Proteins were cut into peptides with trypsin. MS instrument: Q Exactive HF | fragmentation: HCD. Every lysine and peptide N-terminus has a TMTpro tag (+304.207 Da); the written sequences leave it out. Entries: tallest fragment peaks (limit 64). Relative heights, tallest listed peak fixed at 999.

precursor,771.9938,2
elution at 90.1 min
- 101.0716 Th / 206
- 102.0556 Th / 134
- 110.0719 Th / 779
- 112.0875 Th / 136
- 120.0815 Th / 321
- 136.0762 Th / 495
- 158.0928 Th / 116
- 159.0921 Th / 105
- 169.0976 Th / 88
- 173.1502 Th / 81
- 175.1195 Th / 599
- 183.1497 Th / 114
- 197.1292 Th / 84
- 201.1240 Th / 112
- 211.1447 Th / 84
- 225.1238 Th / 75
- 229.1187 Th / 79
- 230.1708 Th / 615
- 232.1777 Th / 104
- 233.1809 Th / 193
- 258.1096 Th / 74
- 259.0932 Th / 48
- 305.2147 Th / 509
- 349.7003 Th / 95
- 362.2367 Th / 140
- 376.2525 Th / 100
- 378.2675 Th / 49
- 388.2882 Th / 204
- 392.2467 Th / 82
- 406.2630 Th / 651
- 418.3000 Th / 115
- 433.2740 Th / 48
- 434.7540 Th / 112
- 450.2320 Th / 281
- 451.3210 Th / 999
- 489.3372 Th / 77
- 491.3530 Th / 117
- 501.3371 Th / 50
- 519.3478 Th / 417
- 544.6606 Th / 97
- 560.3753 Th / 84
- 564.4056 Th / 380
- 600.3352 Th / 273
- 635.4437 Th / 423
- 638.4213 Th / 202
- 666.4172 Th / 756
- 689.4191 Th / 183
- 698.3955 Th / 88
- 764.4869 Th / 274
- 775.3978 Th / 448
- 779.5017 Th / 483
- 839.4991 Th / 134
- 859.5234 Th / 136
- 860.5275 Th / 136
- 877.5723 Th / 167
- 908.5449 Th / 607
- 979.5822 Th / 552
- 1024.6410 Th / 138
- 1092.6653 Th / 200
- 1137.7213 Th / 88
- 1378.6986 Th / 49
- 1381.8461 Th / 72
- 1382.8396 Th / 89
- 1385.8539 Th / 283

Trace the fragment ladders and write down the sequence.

Converting the precursor at m/z 771.9938 (2+) to neutral mass gives 1541.973 Da.

y series, read from the C-terminus, starting from water plus a proton (19.018):
y1 451.3210: +432.3032 = K(+304.21)
y2 564.4056: +113.0846 = L/I
y3 635.4437: +71.0381 = A
y4 764.4869: +129.0432 = E
y5 877.5723: +113.0854 = L/I
y6 1024.6410: +147.0687 = F
y7 1137.7213: +113.0803 = L/I
Going from the last y ion to the whole peptide (MH+): 405.26 = T with the terminal +304.21

b series, read from the N-terminus, beginning at a proton (1.007):
b1 406.2630: +405.2557 = T with the terminal +304.21
b2 519.3478: +113.0848 = L/I
b3 666.4172: +147.0694 = F
b4 779.5017: +113.0845 = L/I
b5 908.5449: +129.0432 = E
b6 979.5822: +71.0373 = A
b7 1092.6653: +113.0831 = L/I
Taking water and the last b ion from MH+ leaves 432.30 = K(+304.21)

So the match is TLFLEALK, and its mass works out to 1541.968 Da. Telling L from I takes more than these masses.

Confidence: confident
Fragment matches: y1 at 451.32 | y2 at 564.41 | y3 at 635.44 | y4 at 764.49 | y5 at 877.57 | y6 at 1024.64 | y7 at 1137.72 | b1 at 406.26 | b2 at 519.35 | b3 at 666.42 | b4 at 779.50 | b5 at 908.54 | b6 at 979.58 | b7 at 1092.67 | b2-H2O at 501.34 | a1 at 378.27 | a2 at 491.35 | a3 at 638.42 | imm E at 102.06 | imm F at 120.08 | tag ion at 305.21